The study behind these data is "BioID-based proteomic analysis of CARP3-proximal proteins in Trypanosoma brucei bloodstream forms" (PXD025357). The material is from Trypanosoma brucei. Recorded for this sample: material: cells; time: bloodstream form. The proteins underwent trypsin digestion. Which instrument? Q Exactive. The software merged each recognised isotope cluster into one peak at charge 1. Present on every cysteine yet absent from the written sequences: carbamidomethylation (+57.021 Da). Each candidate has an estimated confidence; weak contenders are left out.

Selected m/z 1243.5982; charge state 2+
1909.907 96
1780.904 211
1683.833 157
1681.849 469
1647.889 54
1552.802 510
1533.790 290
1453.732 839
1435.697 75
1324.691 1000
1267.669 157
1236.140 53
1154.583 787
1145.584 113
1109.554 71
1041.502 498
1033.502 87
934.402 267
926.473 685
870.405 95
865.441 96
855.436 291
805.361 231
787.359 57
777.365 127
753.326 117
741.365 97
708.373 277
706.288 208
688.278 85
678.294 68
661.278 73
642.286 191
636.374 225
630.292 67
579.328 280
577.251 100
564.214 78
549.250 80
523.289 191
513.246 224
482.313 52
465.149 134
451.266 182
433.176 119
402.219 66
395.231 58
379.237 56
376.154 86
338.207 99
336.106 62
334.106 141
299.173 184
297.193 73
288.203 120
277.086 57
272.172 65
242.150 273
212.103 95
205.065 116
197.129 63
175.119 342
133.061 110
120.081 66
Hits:
1) AGLMGM(+15.99)EVEVEGILDAFEQYLR (confidence 0.75)
2) AGLM(+15.99)GMEVEVEGILDAFEQYLR (confidence 0.25)
Protein: Sodium stibogluconate resistance protein (Tb07.27E10.660, Q57ZF5) | Location: 197-218 | Taxon: Trypanosoma brucei | Measured neutral mass: 2485.182 Da
Matched peaks, assuming the first: y1 at 175.119 | y2 at 288.203 | y3 at 451.266 | y4 at 579.328 | y5 at 708.373 | y6 at 855.436 | y7 at 926.473 | y8 at 1041.502 | y9 at 1154.583 | y10 at 1267.669 | y11 at 1324.691 | y12 at 1453.732 | y13 at 1552.802 | y14 at 1681.849 | y15 at 1780.904 | b3 at 242.150 | b6 at 577.251 | b7 at 706.288 | b8 at 805.361 | b9 at 934.402 | b6-CH4SO at 513.246 | b7-H2O at 688.278 | b8-CH4SO at 741.365 | b9-CH4SO at 870.405 | a6 at 549.250 | a7 at 678.294 | a8 at 777.365 | internal GM(+15.99) at 205.065 | internal M(+15.99)E at 277.086 | internal GM(+15.99)E at 334.106 | internal MGM(+15.99) at 336.106 | internal M(+15.99)EV at 376.154 | internal GM(+15.99)EV at 433.176 | internal MGM(+15.99)E at 465.149 | imm F at 120.081